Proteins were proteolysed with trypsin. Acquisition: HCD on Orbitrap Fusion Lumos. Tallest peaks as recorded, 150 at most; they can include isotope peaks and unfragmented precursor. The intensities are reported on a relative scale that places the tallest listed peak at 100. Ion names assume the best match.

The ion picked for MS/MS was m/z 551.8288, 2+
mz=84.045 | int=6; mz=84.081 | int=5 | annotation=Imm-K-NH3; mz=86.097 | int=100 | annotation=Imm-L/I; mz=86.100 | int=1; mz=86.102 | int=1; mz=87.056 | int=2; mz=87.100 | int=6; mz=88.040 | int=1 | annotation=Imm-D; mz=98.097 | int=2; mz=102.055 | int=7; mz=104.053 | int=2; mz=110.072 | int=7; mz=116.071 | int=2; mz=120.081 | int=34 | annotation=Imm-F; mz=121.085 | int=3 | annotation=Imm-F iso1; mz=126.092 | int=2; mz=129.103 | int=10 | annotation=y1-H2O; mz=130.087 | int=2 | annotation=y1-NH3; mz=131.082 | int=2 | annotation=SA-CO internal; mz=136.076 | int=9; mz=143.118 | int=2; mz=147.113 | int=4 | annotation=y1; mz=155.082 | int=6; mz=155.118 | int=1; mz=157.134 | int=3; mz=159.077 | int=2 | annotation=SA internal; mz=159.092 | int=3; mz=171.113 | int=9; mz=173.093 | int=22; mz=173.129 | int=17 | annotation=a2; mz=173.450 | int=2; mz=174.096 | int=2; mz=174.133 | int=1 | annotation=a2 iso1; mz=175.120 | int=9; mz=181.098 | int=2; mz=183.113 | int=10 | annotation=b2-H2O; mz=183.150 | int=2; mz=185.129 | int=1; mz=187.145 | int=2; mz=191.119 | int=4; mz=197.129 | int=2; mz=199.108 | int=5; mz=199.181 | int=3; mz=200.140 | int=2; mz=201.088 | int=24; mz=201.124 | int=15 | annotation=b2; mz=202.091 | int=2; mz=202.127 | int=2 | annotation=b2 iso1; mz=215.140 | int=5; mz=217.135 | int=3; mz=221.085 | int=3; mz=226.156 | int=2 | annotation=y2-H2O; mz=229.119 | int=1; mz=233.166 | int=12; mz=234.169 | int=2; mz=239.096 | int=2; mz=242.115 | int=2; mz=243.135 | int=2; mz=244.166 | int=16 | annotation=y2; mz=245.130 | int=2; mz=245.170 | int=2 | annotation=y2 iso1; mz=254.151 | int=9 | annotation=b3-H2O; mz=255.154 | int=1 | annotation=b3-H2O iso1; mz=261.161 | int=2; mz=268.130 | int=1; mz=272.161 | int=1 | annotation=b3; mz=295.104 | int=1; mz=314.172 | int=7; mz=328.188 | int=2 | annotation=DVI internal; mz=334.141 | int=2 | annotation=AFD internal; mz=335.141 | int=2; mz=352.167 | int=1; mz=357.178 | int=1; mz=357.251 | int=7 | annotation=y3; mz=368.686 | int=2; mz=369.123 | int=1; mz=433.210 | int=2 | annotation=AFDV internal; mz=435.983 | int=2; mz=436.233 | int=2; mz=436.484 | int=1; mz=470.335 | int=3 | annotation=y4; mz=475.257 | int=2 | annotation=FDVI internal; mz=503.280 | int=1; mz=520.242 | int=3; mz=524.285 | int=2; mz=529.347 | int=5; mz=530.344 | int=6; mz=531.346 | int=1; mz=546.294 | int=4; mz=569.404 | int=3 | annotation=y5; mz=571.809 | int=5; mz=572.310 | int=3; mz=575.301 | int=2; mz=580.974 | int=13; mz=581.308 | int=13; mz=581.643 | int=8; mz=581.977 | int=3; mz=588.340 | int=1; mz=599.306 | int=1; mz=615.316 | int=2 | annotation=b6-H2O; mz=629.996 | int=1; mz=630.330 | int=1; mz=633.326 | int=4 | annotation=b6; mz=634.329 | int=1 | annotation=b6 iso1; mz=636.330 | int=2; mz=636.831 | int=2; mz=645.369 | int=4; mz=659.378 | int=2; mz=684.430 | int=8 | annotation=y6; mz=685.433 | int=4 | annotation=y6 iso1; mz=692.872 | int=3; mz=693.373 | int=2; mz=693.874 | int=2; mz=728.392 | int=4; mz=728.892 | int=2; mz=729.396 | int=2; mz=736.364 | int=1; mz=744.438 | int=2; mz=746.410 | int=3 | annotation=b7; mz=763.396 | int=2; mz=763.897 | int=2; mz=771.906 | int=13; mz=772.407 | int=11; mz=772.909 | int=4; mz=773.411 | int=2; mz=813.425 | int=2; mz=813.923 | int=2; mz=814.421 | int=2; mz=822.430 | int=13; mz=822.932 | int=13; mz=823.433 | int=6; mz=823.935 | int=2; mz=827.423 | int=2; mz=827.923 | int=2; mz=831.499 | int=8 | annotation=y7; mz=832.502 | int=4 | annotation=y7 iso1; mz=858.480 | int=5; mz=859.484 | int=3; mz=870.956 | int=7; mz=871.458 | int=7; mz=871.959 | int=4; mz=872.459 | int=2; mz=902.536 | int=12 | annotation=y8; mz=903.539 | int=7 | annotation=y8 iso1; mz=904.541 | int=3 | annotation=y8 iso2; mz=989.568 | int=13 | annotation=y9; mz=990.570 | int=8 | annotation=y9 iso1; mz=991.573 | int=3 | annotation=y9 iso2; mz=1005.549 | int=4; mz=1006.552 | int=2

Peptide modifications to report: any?
None.

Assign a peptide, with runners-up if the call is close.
{"ISAFDVILPK": "99%"}
Further peaks fit a co-eluting peptide: AEIFPTSALEHFNVDNLKR, 4+, precursor 551.04. Ions: 175.12 -> y1; 201.09 -> b2; 314.17 -> b3; 530.34 -> y4; 645.37 -> y5; 744.44 -> y6; 858.48 -> y7; 1005.55 -> y8